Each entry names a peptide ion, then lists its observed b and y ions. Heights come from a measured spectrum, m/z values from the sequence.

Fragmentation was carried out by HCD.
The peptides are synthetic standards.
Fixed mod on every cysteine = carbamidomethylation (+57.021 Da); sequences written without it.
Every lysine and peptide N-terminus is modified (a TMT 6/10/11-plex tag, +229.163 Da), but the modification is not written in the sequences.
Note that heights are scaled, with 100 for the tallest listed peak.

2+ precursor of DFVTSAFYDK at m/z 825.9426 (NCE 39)
1306.688 | 4 y(9);
1275.609 | 10 b(9);
1160.583 | 5 b(8);
1159.620 | 5 y(8);
1060.551 | 16 y(7);
997.519 | 11 b(7);
959.504 | 11 y(6);
872.472 | 8 y(5);
850.451 | 15 b(6);
801.434 | 14 y(4);
779.414 | 16 b(5);
692.382 | 15 b(4);
654.366 | 16 y(3);
591.334 | 34 b(3);
492.266 | 52 b(2);
491.303 | 18 y(2);
376.276 | 100 y(1);
345.197 | 71 b(1)

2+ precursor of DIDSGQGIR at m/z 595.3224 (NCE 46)
902.442 | 24 b(7);
845.448 | 58 y(8);
732.363 | 9 y(7);
717.362 | 33 b(5);
660.340 | 22 b(4);
617.337 | 100 y(6);
573.308 | 79 b(3);
530.305 | 10 y(5);
458.281 | 25 b(2);
345.197 | 55 b(1);
175.119 | 76 y(1)

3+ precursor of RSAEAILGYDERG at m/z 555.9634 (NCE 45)
1027.610 | 3 b(8);
993.500 | 3 y(9);
922.463 | 4 y(8);
857.504 | 9 b(6);
809.379 | 23 y(7);
744.420 | 31 b(5);
696.295 | 34 y(6);
673.383 | 37 b(4);
653.354 | 6 b(10)++;
639.273 | 7 y(5);
544.340 | 3 b(3);
514.309 | 11 b(8)++;
485.798 | 7 b(7)++;
476.210 | 7 y(4);
429.256 | 17 b(6)++;
386.271 | 4 b(1);
372.714 | 37 b(5)++;
361.183 | 100 y(3);
337.195 | 69 b(4)++;
272.674 | 6 b(3)++;
237.155 | 5 b(2)++;
232.140 | 23 y(2);
193.639 | 5 b(1)++;
181.095 | 1 y(3)++

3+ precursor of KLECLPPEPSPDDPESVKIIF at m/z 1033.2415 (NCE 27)
1898.995 | 1 y(15);
1672.900 | 9 y(13);
1609.902 | 2 b(10);
1575.847 | 1 y(12);
1488.815 | 8 y(11);
1425.818 | 19 b(8);
1391.762 | 1 y(10);
1276.735 | 5 y(9);
1199.722 | 1 b(6);
1161.708 | 33 y(8);
1102.669 | 63 b(5);
1082.056 | 2 b(15)++;
1064.655 | 1 y(7);
1055.069 | 1 y(17)++;
998.527 | 73 y(16)++;
989.585 | 10 b(4);
969.008 | 23 b(13)++;
950.001 | 2 y(15)++;
935.613 | 5 y(6);
911.495 | 9 b(12)++;
848.581 | 2 y(5);
836.953 | 43 y(13)++;
829.555 | 3 b(3);
805.455 | 25 b(10)++;
788.427 | 1 y(12)++;
761.939 | 7 b(9)++;
749.512 | 8 y(4);
744.911 | 21 y(11)++;
713.412 | 100 b(8)++;
700.512 | 2 b(2);
648.891 | 2 b(7)++;
600.365 | 42 b(6)++;
587.428 | 2 b(1);
581.358 | 5 y(8)++;
551.838 | 66 b(5)++;
495.296 | 10 b(4)++;
415.281 | 4 b(3)++

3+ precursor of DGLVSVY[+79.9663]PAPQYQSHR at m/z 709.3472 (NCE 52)
1083.533 | 3 y(9);
915.443 | 7 y(7);
818.390 | 7 y(6);
800.472 | 4 b(6);
701.403 | 46 b(5);
690.332 | 11 y(5);
614.371 | 45 b(4);
527.268 | 6 y(4);
515.303 | 100 b(3);
402.219 | 56 b(2);
399.210 | 10 y(3);
345.197 | 30 b(1);
312.178 | 8 y(2);
264.138 | 3 y(4)++;
175.119 | 47 y(1)

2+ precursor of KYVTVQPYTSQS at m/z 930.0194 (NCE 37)
1437.851 | 1 b(8);
1177.734 | 25 b(6);
1049.676 | 18 b(5);
950.608 | 22 b(4);
849.560 | 15 b(3);
769.953 | 1 b(9)++;
750.491 | 15 b(2);
719.429 | 4 b(8)++;
682.304 | 4 y(6);
637.897 | 4 b(7)++;
589.371 | 100 b(6)++;
587.428 | 23 b(1);
422.188 | 2 y(4);
321.140 | 3 y(3);
234.108 | 7 y(2);
106.050 | 1 y(1)

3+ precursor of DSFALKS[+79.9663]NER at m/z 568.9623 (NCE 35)
765.884 | 4 b(9)++;
763.419 | 11 b(5);
650.335 | 44 b(4);
579.298 | 40 b(3);
560.842 | 36 b(6)++;
432.229 | 27 b(2);
418.204 | 25 y(3);
345.197 | 41 b(1);
304.162 | 9 y(2);
175.119 | 100 y(1)

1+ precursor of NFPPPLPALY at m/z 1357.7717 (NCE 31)
1176.698 | 10 b(9);
1014.566 | 11 y(9);
992.577 | 4 b(7);
895.524 | 35 b(6);
867.497 | 100 y(8);
770.445 | 52 y(7);
685.387 | 7 b(4);
673.392 | 7 y(6);
588.334 | 37 b(3);
491.282 | 85 b(2);
344.213 | 24 b(1)

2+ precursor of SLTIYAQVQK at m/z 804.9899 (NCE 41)
1179.693 | 7 y(8);
1006.577 | 14 b(7);
965.562 | 11 y(6);
878.518 | 11 b(6);
807.481 | 19 b(5);
802.498 | 7 y(5);
731.461 | 7 y(4);
644.418 | 24 b(4);
603.403 | 11 y(3);
531.334 | 46 b(3);
504.334 | 23 y(2);
430.286 | 29 b(2);
376.276 | 100 y(1);
317.202 | 35 b(1)